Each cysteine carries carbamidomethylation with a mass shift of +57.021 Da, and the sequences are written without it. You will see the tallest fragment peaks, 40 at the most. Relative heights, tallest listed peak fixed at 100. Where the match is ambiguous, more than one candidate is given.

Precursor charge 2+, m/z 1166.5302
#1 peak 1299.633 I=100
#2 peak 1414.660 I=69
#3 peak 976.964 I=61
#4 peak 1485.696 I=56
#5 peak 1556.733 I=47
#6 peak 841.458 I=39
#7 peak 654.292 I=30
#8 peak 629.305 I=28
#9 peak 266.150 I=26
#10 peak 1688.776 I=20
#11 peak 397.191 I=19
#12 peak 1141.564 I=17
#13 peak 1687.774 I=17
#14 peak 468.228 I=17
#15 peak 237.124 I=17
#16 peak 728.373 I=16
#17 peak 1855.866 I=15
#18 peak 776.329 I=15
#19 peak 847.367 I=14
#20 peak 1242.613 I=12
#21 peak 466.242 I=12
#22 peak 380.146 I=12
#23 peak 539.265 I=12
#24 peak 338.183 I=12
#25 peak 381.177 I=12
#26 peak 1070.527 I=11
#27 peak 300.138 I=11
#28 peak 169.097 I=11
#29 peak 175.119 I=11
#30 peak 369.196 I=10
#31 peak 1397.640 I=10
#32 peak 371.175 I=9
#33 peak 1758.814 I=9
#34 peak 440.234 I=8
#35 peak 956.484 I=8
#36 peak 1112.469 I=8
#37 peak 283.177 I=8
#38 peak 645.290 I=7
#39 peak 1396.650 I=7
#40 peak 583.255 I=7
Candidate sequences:
  TYDPPAMAAN[Deamidated]GTANDIVYQYR [99%]
Modifications: deamidation on N10; Chemical formula: C102H150N26O35S; Theoretical neutral mass: 2331.0478 Da; Mass error: -0.8 ppm; Cleavages seen: 18 of 20; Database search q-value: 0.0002; Species: Flavobacterium johnsoniae; Observed mass: 2331.046 Da
Matched peaks: 1299.633 y11, 1414.660 y12, 976.964 y18++, 1485.696 y13, 1556.733 y14, 841.458 y6, 629.305 y4, 266.150 int(PPA), 1688.776 y15 isotope, 397.191 int(PPAM), 1141.564 y9, 1687.774 y15, 468.228 int(PPAMA), 237.124 a2, 728.373 y5, 1855.866 y17, 776.329 b7, 847.367 b8, 1242.613 y10, 466.242 y3, 380.146 b3, 539.265 int(PPAMAA), 338.183 y2, 381.177 int(DPPA), 1070.527 y8, 300.138 int(PAM), 169.097 int(PA), 175.119 y1, 1397.640 y12-NH3, 371.175 int(PAMA), 1758.814 y16, 956.484 y7, 645.290 b6, 1396.650 y12-H2O

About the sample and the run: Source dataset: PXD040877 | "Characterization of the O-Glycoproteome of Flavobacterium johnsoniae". The sample under study is from Flavobacterium johnsoniae UW101. The peptides result from digestion with trypsin. Instrument for these spectra: Orbitrap Fusion Lumos.